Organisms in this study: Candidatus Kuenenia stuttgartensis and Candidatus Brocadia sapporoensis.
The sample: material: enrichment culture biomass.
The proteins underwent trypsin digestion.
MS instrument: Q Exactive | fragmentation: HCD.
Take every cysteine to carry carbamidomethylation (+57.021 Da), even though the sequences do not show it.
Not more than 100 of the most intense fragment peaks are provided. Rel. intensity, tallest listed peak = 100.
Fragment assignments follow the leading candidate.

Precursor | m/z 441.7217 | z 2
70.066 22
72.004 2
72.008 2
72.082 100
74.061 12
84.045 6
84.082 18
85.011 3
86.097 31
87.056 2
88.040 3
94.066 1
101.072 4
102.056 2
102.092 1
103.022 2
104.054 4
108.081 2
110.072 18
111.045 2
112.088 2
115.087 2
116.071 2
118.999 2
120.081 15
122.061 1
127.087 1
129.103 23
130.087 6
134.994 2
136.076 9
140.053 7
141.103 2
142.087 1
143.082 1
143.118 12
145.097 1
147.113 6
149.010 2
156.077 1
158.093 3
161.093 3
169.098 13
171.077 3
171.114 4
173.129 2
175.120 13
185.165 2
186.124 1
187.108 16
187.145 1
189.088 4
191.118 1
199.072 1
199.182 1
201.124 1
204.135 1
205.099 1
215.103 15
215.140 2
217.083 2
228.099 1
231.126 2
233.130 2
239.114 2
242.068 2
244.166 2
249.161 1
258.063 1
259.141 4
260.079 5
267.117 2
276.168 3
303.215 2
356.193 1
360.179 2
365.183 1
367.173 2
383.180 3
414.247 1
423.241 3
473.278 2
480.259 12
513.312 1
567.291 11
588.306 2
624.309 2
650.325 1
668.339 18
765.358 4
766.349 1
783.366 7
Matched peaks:
mz,ion
72.082,V immonium
668.339,y(6)
187.108,a(2)
215.103,b(2)
120.081,F immonium
175.120,y(1)
74.061,T immonium
480.259,y(4)
567.291,y(5)
783.366,y(7)
765.358,y(7)-H2O
259.141,y(2)-NH3
189.088,internal-TS
158.093,y(1)-NH3
383.180,y(7)-H2O(2+)
276.168,y(2)
423.241,y(3)
88.040,D immonium
161.093,internal-TS-CO
171.077,internal-TS-H2O
217.083,internal-DT
112.088,R-NH3 immonium
199.072,internal-DT-H2O
650.325,y(6)-H2O
205.099,internal-GF
Ranked matches:
  VDTSGFTR, 99%
Mods: none; Formula: C37H59N11O14; Theoretical neutral mass: 881.4243 Da; Precursor mass error: +5.2 ppm; Intensity explained: 49%; Backbone bonds with an ion: 7 of 7; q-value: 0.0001; Taxon: Kuenenia stuttgartiensis